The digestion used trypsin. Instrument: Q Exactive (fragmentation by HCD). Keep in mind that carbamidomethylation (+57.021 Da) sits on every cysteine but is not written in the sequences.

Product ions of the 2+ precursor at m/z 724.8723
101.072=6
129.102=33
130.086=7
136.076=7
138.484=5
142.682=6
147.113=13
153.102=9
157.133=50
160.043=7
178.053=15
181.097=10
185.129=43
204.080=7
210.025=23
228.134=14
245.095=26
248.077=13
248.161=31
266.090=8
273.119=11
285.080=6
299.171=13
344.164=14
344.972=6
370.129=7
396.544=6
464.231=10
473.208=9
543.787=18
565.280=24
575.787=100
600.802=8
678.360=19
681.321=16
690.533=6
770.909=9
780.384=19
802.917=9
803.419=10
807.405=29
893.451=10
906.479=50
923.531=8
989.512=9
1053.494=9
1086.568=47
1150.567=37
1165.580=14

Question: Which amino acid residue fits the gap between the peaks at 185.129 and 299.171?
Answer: The gap comes to 114.042. The residue that fits is asparagine (N), residue mass 114.043.

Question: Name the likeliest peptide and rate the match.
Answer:
#1 ALNPM[+15.9949]VEITSETK - 0.99

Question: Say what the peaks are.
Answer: 147.113: y1, 248.161: y2, 464.231: y4, 565.280: y5, 678.360: y6, 807.405: y7, 906.479: y8, 1053.494: y9, 1150.567: y10, 575.787: y10(2+), 185.129: b2, 299.171: b3, 129.102: y1-18, 130.086: y1-17, 989.512: y9-64, 1086.568: y10-64, 543.787: y10-64(2+), 157.133: a2, 228.134: LN internal, 245.095: PM[+15.9949] internal, 344.164: PM[+15.9949]V internal, 473.208: PM[+15.9949]VE internal

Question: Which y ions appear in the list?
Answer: y1, y2, y4, y5, y6, y7, y8, y9 and y10.

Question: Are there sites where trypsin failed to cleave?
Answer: Missed cleavages: none.

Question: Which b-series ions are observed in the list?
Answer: b2 and b3.

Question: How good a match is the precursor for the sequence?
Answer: Error in ppm: +5.0 (calculated m/z 724.8687).